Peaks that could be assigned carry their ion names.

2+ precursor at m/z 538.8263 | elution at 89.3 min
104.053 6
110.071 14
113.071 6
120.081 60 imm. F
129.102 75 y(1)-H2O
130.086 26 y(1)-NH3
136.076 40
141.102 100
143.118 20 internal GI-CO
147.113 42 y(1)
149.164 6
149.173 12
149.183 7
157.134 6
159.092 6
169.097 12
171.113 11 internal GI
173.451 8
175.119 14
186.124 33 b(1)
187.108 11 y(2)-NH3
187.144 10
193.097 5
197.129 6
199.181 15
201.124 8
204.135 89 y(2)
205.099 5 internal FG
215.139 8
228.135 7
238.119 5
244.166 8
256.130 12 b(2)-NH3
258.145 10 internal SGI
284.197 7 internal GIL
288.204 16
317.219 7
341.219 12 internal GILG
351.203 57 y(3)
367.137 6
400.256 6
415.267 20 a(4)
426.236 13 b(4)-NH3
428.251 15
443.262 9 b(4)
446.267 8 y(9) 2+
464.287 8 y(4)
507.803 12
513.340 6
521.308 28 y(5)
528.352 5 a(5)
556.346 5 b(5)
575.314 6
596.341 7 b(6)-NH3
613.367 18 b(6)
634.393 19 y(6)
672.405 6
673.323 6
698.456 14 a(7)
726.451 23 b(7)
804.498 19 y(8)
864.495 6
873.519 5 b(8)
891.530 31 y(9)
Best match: (cam)-KSGILGLFGK, uncertain, 55% / K(cam)SGILGLFGK, outside chance, 35%
Protein: Acetate kinase (ackA, Q8RED7); Protein positions: 271-280; Protein's organism: Fusobacterium nucleatum

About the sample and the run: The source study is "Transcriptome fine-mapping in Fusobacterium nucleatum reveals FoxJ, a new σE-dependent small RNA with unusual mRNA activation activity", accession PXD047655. The analysed material came from Fusobacterium nucleatum subsp. nucleatum ATCC 23726. Conditions of this sample: strain: ATCC 23726; material: cells; genome: NZ_CP028109.1. Protease used: trypsin. Data were collected with HCD fragmentation on Orbitrap Fusion.